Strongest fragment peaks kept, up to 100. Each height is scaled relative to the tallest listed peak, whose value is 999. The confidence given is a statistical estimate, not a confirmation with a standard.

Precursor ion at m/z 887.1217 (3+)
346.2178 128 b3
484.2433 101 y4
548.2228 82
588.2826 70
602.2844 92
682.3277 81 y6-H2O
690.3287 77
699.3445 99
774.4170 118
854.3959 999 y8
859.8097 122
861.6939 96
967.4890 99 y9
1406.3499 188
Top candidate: VVFVPNYNVTVAEM(ox)LIPGSELSQH
Estimated confidence: 55%
Could also be: VVFVP(ox)NYNVTVAEMLIPGSELSQH (confidence 5%)
Localization is not certain.
Neutral mass: 2658.343 Da

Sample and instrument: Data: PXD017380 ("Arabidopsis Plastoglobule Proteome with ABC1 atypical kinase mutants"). The sample was prepared from Arabidopsis thaliana. Sample conditions: strain: Col-0; time: 2.5 weeks growth; medium: soil, 16 hour photoperiod. The sample was digested using trypsin. Spectra were acquired on Q Exactive.